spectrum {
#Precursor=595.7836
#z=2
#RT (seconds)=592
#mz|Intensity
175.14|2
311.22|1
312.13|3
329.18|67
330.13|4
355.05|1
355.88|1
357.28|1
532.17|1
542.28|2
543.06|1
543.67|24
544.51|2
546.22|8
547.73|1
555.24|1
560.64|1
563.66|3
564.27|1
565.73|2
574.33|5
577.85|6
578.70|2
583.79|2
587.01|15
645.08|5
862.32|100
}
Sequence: [+229.1629]-NSDGSGDPGR (confidence 0.90)
Theoretical neutral mass: 1189.5526 Da; Explained intensity: 73%; Organism: Mus musculus; Observed mass: 1189.553 Da; Stretches of unproven order: N1-D3, G4-D7, P8-R10
Fragment assignments: 329.18 y3+; 546.22 b3+; 862.32 b7+; 312.13 y3-NH3+; 587.01 precursor-H2O++

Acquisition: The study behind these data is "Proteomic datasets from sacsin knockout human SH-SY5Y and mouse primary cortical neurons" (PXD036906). Sample species: Mus musculus. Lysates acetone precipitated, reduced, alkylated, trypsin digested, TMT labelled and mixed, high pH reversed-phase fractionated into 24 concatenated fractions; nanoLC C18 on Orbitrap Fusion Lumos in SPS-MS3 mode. Digestion of the proteins employed trypsin. These are CID spectra. The fragment scans are low resolution (about ±0.5 m/z).